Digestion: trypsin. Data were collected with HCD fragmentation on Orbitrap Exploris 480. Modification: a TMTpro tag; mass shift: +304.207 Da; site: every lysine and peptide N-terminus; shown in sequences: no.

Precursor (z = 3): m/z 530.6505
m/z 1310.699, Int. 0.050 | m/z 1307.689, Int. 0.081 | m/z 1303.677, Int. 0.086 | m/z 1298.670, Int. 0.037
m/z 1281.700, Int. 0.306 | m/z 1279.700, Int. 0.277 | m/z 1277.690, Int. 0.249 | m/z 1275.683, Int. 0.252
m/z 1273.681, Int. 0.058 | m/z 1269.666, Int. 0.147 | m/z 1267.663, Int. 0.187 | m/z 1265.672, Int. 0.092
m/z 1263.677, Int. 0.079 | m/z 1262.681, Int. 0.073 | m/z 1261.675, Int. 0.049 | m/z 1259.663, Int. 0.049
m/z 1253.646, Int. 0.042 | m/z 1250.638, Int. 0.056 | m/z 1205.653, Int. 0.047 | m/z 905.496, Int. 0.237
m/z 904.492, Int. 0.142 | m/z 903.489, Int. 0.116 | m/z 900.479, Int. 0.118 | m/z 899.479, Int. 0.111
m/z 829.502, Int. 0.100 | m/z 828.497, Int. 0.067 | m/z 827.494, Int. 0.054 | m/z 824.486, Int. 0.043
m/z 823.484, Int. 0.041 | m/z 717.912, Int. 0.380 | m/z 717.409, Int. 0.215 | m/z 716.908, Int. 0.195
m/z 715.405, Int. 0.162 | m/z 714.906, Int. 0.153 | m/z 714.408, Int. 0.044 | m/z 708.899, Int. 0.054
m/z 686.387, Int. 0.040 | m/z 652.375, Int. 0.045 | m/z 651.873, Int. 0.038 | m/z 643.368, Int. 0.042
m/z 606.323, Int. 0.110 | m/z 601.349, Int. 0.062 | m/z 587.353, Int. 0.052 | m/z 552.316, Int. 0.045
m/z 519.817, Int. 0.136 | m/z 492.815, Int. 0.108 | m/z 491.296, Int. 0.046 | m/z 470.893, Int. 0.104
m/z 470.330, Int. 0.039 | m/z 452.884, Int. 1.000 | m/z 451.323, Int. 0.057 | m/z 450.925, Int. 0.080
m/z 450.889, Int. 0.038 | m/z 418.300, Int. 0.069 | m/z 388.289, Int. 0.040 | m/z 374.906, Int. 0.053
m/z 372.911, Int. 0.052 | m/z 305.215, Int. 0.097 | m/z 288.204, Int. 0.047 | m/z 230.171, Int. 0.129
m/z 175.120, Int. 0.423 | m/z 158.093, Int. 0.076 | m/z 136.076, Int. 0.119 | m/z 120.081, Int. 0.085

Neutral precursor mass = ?
Taking the proton mass 1.00728 off the m/z and then multiplying by 3 gives 1588.930 Da.

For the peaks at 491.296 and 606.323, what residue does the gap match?
The spacing comes out at 115.027. That corresponds to aspartate (D), residue mass 115.027.

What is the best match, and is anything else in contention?
WDKYTIR (99%)

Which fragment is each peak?
175.120 y1; 288.204 y2; 552.316 y4; 492.815 y5++; 491.296 b1; 606.323 b2; 519.817 b3++; 601.349 b4++; 651.873 b5++; 158.093 y1-NH3; 136.076 imm. Y; 305.215 whole tag; 652.375 b5++ M+1

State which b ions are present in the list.
b1, b2, b3, b4 and b5.

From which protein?
Protein FAM50A (Fam50a, Q9WV03), residues 333 to 339.

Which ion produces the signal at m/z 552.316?
The annotation at m/z 552.316 is y4, which stands for the last 4 residues (YTIR), charge 1+.

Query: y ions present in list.
y1, y2, y4 and y5.